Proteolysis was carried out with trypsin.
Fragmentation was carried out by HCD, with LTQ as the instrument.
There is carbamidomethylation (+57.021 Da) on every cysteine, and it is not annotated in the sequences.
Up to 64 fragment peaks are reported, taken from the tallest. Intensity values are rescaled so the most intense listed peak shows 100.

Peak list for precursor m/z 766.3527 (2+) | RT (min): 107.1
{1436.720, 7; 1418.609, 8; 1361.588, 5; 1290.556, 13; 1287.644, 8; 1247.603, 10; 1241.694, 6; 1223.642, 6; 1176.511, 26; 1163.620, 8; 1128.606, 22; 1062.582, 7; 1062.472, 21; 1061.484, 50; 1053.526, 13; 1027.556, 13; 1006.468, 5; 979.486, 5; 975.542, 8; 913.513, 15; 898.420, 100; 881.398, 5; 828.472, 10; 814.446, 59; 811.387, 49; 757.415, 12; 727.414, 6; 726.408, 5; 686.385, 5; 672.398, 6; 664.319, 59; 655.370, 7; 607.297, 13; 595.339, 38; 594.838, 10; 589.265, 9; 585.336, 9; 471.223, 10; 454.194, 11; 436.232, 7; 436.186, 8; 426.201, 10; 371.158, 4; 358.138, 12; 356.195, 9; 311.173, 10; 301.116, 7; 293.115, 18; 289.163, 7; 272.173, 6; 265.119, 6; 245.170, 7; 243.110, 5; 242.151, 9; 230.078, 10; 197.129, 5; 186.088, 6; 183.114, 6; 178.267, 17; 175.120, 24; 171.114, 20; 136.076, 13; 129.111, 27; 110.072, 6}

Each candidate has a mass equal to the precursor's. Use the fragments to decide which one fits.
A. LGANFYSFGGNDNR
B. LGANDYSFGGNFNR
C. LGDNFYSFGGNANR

B
Counting the matched b and y ions gives 9 for A, 16 for B and 5 for C.

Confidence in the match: firm
Annotation: 136.08 imm(Y), 171.11 b2, 175.12 y1, 186.09 int AN, 230.08 int ND, 242.15 b3, 243.11 int GAN, 289.16 y2, 301.12 int AND, 356.20 b4, 358.14 int GAND, 436.23 y3, 454.19 b5-NH3, 471.22 b5, 607.30 y5, 664.32 y6, 811.39 y7, 881.40 y8-NH3, 898.42 y8, 1061.48 y9, 1176.51 y10, 1290.56 y11, 1361.59 y12, 1418.61 y13